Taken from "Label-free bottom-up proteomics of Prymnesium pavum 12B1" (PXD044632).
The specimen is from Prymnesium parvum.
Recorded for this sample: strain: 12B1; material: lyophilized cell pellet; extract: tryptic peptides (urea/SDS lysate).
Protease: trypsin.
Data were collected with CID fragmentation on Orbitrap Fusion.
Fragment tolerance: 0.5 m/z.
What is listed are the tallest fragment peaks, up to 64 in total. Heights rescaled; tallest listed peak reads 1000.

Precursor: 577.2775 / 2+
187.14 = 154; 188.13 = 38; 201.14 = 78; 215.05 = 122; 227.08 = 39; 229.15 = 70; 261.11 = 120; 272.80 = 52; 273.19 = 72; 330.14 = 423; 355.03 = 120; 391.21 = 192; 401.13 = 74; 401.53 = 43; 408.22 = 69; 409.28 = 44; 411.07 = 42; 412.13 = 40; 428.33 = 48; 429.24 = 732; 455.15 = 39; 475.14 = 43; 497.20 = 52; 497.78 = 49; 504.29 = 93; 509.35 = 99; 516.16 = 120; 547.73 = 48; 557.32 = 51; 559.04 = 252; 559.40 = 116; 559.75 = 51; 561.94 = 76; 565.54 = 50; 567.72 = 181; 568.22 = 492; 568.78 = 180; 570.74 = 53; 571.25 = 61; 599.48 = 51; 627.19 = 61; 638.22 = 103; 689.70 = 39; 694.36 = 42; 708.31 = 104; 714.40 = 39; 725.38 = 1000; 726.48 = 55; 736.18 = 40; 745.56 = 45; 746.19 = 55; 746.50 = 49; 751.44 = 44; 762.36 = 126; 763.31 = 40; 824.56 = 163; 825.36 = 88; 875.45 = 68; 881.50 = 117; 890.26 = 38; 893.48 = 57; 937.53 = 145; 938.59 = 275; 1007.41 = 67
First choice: (+27.99)-MLGVSETFNK - 90%
Elemental formula: C50H80N12O17S; Calculated monoisotopic mass: 1152.5485 Da; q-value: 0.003; From protein: Glutathione transferase (AB1Y20_019016, A0AB34JQ96); Position in protein: 1-10; Taxon: Prymnesium parvum
Peaks accounted for:
y2	261.11
b2	273.19
b3	330.14
y3-NH3	391.21
y3	408.22
b4	429.24
y4	509.35
b5	516.16
parent-H2O(2+)	568.22
b6-H2O	627.19
y5	638.22
y6-NH3	708.31
y6	725.38
y6+i	726.48
b7	746.50
y7	824.56
b8-H2O	875.45
y8	881.50
b8	893.48
b9	1007.41